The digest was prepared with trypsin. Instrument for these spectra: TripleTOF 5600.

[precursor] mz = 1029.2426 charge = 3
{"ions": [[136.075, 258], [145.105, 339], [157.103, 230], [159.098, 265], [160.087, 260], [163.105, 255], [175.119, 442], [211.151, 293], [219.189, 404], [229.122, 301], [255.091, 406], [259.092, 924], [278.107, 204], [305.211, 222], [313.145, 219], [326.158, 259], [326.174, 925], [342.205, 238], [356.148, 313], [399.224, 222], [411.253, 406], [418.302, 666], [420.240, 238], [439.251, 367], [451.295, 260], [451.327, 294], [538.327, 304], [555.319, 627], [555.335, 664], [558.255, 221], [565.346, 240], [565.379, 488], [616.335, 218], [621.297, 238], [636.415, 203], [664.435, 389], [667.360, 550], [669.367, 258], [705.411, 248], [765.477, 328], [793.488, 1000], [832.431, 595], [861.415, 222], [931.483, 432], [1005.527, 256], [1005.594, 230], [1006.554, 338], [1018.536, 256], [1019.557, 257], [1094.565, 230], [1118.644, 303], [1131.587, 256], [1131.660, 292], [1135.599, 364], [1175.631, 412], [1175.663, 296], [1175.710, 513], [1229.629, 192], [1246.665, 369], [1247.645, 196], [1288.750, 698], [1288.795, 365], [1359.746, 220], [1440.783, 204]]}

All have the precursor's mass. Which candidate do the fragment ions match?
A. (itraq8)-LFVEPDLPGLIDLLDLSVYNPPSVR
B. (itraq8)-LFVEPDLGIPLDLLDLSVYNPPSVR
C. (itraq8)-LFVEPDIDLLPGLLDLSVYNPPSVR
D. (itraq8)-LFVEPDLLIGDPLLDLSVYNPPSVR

B, namely (itraq8)-LFVEPDLGIPLDLLDLSVYNPPSVR. For the b and y ions, the match counts are 12 for A, 14 for B, 12 for C and 12 for D.

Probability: 99%
Assigned peaks:
  175.119 y1 +R
  555.319 y5
  669.367 y6 +N
  832.431 y7 +Y
  931.483 y8 +V
  1018.536 y9 +S
  1246.665 y11 +DL
  1359.746 y12 +L
  418.302 b1 +(itraq8)-L
  664.435 b3 +FV
  793.488 b4 +E
  1118.644 b7 +PDL
  1175.663 b8 +G
  1288.750 b9 +I
  1229.629 y11-17
  326.174 int. VEP
  342.205 int. LDL
  399.224 int. DLGI
  136.075 Imm-Y
  305.211 tag ion